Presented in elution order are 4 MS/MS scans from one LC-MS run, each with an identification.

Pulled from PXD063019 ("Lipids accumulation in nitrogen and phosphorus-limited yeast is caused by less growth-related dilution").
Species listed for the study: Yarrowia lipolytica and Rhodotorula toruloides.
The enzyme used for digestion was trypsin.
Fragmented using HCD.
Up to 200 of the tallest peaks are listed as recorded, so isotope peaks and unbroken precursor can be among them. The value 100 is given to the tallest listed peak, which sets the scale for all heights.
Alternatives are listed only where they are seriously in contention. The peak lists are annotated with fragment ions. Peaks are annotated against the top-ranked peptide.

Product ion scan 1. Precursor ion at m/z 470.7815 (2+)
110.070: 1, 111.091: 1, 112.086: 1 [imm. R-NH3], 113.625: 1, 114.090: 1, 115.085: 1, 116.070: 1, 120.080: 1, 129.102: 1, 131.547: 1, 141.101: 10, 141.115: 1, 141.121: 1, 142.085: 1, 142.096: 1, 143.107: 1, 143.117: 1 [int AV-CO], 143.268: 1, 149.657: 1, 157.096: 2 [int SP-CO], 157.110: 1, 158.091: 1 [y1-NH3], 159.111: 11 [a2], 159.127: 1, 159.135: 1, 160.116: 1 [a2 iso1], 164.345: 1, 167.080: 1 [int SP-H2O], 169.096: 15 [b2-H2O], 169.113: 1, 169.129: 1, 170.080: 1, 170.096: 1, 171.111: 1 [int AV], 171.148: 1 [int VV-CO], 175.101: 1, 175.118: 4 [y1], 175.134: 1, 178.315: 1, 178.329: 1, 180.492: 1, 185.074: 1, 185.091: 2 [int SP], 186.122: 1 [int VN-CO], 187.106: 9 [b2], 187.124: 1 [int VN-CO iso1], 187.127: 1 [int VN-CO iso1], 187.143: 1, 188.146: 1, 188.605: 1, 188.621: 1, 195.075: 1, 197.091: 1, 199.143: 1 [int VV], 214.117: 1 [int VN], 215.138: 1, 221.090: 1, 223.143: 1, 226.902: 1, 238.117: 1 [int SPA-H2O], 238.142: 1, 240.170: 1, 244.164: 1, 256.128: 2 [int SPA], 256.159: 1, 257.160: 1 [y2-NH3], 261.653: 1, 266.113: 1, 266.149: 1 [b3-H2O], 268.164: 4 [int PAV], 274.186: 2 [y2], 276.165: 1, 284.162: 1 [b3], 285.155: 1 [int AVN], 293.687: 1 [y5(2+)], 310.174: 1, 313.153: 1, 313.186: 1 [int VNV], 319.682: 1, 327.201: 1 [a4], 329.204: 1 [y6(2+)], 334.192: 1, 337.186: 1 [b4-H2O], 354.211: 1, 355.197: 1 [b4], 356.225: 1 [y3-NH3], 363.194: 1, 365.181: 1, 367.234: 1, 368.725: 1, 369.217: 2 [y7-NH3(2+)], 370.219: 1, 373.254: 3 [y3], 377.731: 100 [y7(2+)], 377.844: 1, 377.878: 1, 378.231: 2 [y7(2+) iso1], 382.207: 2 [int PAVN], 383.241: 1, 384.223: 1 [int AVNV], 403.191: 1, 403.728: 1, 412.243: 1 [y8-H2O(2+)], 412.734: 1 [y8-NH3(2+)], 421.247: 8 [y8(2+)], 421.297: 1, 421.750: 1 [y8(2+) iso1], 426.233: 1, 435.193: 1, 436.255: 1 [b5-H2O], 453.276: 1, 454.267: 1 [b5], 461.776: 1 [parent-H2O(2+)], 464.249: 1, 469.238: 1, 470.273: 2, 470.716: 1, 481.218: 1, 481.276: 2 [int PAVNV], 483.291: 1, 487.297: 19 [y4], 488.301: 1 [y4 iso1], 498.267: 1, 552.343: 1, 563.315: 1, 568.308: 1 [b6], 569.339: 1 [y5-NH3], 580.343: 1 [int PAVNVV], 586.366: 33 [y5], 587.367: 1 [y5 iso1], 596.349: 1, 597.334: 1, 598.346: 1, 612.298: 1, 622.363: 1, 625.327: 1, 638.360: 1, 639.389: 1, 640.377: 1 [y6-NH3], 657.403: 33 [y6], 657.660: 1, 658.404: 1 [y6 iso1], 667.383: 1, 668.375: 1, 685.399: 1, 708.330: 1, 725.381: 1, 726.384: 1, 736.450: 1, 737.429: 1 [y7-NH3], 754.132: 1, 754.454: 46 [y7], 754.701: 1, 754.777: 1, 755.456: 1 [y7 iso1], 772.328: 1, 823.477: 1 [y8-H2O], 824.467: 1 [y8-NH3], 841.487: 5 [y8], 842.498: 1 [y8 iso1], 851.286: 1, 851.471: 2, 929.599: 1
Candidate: VSPAVNVVR, 99%

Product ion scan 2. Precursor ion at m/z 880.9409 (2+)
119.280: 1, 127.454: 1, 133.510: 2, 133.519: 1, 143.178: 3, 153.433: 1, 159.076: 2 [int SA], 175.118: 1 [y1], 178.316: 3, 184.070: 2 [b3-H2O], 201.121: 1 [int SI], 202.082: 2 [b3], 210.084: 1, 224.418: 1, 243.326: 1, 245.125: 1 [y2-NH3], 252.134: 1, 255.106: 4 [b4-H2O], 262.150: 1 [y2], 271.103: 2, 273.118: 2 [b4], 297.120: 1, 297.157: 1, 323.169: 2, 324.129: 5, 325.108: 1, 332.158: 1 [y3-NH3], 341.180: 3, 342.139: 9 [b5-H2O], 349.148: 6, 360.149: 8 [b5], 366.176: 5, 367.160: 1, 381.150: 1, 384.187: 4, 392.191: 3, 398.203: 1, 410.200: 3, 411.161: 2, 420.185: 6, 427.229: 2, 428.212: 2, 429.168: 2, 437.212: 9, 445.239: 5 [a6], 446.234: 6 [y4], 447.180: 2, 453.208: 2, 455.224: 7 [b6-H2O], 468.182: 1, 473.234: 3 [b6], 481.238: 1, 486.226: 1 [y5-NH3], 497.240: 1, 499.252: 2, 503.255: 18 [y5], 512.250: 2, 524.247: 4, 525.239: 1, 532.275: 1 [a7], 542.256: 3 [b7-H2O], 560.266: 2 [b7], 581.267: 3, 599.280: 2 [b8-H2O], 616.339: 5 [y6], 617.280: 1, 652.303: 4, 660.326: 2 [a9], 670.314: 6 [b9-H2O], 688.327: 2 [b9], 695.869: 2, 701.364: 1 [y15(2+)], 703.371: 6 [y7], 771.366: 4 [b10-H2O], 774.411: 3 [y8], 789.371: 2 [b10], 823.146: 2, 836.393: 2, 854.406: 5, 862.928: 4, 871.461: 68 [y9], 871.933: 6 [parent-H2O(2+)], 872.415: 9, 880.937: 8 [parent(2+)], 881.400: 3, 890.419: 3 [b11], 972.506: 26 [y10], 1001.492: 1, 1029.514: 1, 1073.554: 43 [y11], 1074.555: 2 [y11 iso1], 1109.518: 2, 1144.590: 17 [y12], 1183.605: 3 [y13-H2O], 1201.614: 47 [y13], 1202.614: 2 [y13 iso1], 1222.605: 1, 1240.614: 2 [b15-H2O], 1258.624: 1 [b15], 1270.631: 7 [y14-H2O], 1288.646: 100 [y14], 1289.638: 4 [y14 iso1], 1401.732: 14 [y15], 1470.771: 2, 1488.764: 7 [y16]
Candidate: GGSASISGATTPASLGPSSR, 99%

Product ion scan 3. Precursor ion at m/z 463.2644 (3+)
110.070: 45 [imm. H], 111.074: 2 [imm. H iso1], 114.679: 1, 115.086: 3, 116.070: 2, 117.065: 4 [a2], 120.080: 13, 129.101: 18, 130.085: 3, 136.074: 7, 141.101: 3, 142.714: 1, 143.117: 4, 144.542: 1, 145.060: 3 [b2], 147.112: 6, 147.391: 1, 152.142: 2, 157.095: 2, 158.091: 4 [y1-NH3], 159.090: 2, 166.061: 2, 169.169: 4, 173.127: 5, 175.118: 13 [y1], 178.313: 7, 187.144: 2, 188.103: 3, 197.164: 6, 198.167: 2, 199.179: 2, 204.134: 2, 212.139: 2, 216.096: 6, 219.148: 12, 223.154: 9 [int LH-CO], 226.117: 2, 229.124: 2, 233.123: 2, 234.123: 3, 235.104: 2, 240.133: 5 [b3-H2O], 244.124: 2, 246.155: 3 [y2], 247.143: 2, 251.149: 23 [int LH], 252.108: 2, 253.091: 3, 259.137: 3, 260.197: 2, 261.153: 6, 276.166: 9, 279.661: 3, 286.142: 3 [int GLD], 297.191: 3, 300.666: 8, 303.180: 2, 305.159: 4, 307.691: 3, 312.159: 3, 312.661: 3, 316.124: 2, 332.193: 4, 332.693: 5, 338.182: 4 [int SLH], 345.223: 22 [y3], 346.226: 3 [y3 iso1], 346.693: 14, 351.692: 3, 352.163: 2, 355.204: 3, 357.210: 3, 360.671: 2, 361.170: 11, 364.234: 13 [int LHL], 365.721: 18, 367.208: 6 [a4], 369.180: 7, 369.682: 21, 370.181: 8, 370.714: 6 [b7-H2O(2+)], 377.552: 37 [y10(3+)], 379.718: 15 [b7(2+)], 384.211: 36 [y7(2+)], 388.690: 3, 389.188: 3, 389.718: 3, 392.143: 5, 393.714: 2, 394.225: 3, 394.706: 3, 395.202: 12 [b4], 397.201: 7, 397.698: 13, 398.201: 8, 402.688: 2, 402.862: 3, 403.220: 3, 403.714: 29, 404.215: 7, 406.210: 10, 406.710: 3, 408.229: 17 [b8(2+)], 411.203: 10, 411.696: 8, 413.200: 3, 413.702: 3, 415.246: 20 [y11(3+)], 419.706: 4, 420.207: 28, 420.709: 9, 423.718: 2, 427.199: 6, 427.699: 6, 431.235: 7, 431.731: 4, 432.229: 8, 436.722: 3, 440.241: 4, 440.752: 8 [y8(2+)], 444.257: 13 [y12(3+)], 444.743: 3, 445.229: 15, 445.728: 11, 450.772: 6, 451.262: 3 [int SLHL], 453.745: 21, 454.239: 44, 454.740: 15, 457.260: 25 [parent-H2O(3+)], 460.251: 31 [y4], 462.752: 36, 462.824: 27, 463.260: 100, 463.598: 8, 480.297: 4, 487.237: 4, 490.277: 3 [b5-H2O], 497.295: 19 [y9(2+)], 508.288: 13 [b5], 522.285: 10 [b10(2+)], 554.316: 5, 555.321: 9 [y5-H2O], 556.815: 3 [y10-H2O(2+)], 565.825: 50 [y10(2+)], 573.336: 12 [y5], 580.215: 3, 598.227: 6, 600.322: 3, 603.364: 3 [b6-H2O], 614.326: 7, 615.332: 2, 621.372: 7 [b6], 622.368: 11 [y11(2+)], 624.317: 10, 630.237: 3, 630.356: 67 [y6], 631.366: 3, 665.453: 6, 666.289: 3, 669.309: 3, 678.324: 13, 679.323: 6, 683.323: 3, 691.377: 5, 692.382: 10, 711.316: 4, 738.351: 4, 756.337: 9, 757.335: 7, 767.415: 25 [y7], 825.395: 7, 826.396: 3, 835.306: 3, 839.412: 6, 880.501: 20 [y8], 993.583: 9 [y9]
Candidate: GSLHLIHGLDVAR, 99%

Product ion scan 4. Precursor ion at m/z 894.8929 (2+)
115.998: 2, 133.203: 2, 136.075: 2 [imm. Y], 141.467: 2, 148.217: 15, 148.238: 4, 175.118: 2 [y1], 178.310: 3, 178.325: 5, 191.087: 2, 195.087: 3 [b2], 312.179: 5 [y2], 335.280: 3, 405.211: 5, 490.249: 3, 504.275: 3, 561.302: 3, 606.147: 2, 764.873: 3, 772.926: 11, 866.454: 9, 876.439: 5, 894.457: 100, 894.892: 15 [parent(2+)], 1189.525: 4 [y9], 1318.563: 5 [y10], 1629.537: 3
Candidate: HGYIEEFEEIDDHR, 90%